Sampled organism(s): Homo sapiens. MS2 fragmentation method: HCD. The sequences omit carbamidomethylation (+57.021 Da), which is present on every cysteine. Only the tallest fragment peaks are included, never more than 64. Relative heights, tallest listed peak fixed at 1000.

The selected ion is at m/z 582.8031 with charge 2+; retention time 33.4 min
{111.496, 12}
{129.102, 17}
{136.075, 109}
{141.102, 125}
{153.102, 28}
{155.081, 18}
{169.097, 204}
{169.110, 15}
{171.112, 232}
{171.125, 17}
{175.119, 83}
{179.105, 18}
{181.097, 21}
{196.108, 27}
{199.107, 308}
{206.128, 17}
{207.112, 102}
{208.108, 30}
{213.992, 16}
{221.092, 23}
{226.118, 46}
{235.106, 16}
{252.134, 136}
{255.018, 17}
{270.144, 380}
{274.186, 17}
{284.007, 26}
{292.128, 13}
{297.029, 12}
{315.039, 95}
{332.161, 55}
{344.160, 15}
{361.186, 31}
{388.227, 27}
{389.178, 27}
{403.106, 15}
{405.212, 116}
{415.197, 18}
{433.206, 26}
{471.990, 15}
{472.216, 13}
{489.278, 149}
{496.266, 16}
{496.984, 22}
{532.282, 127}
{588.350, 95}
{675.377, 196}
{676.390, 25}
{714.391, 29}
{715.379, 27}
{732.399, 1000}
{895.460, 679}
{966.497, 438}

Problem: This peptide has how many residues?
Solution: A total of 11 residues.

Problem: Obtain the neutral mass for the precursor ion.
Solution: It comes to 1163.592 Da, via (m/z − 1.00728) × 2.

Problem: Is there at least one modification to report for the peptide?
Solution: None to report.

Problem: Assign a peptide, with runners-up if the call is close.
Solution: TPAYGSVTNVR, probability 99%

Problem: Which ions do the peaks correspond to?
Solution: 732.399 -> y7 | 895.460 -> y8 | 966.497 -> y9 | 270.144 -> b3 | 199.107 -> b2 | 171.112 -> a2 | 169.097 -> PA internal | 675.377 -> y6 | 489.278 -> y4 | 252.134 -> b3-H2O | 532.282 -> y10^2+ | 141.102 -> PA-CO internal | 405.212 -> a4 | 136.075 -> imm. Y | 207.112 -> AY-CO internal | 588.350 -> y5 | 175.119 -> y1 | 332.161 -> PAY internal | 714.391 -> y7-H2O | 715.379 -> y7-NH3 | 389.178 -> PAYG internal | 388.227 -> y3 | 433.206 -> b4 | 221.092 -> YG internal | 181.097 -> b2-H2O | 415.197 -> b4-H2O | 274.186 -> y2 | 235.106 -> AY internal | 292.128 -> AYG internal | 472.216 -> b5-H2O

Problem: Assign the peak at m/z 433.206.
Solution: Ion: b4. m/z: 433.206. Corresponds to the first 4 residues (TPAY), charge 1+.